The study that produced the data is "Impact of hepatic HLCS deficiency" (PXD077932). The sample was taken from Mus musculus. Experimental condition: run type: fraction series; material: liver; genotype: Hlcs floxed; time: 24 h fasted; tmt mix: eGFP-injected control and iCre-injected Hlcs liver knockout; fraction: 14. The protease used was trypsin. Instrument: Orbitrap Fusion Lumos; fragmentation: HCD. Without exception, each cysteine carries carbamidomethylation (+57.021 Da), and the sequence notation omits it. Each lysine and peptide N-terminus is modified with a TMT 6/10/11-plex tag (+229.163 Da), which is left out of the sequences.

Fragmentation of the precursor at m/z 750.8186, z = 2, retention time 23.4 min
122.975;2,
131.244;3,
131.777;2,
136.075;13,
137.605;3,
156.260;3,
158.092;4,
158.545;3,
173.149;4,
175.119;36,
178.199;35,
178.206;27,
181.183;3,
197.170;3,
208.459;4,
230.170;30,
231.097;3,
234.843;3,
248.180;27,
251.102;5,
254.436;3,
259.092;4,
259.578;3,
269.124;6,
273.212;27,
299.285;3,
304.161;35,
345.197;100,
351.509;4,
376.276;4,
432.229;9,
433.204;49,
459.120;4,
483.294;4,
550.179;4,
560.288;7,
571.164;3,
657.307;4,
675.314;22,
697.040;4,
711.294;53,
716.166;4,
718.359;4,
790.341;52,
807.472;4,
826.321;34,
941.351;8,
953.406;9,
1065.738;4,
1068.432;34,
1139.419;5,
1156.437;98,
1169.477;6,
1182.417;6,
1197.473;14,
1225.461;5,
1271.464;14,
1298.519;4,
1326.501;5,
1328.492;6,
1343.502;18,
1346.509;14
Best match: N[Deamidated]SQDDYDEER - 99%
Mods: deamidation on N1
Formula: C57[13C]4H90N15[15N]O28
Monoisotopic mass: 1499.6215 Da
Mass error: +0.8 ppm
Bonds covered: 9 of 9
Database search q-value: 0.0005
Protein: Signal recognition particle subunit SRP72 (Srp72, F8VQC1)
Residues: 138-147
Species: Mus musculus
Order not shown by the fragments: none
Peak labels:
m/z 136.075: immonium Y
m/z 158.092: y1-NH3
m/z 175.119: y1
m/z 230.170: cleaved tag
m/z 231.097: int EE-CO
m/z 259.092: int EE
m/z 304.161: y2
m/z 345.197: b1
m/z 432.229: b2
m/z 433.204: y3
m/z 560.288: b3
m/z 657.307: b4-H2O
m/z 675.314: b4
m/z 711.294: y5
m/z 790.341: b5
m/z 826.321: y6
m/z 941.351: y7
m/z 953.406: b6
m/z 1068.432: b7
m/z 1139.419: y9-NH3
m/z 1156.437: y9
m/z 1169.477: a8
m/z 1197.473: b8